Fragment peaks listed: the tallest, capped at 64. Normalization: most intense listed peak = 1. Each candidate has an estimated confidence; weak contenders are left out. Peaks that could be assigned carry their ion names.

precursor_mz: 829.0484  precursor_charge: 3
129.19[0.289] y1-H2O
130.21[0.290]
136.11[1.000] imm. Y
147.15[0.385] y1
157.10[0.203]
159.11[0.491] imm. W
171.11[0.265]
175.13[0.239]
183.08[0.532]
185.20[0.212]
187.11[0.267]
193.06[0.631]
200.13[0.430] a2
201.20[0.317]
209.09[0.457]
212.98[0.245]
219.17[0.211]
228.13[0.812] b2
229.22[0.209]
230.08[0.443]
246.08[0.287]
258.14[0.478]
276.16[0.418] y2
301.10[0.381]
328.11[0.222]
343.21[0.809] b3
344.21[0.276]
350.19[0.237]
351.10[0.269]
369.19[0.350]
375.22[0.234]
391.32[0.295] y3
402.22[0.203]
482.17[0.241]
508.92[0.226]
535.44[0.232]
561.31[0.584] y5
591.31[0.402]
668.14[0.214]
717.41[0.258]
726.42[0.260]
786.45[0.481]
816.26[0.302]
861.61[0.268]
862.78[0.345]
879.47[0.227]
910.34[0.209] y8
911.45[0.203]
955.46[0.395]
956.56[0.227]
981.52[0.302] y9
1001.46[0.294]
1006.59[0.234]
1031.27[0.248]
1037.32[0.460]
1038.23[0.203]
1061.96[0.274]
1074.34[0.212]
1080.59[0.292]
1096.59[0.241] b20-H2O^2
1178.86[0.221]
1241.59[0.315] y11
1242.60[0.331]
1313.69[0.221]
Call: LNDAYWSDAHAFLAAYDGLDEK, fairly confident, 90%
Modifications: none
Elemental formula: C113H157N27O37
Calculated mass: 2484.1234 Da
Explained intensity: 31%
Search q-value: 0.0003
Observed mass: 2484.123 Da

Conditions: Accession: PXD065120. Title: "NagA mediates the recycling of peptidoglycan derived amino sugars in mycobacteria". The sample was sourced from Mycolicibacterium smegmatis. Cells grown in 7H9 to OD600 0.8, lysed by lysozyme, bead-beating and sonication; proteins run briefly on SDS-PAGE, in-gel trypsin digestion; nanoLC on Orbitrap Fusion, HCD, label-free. The sample: material: whole cells; medium: Middlebrook 7H9; time: mid-exponential phase (OD600 0.8); genotype: nagA deletion mutant. Protease: trypsin. MS used: Orbitrap Fusion. Fragment tolerance: 0.5 m/z.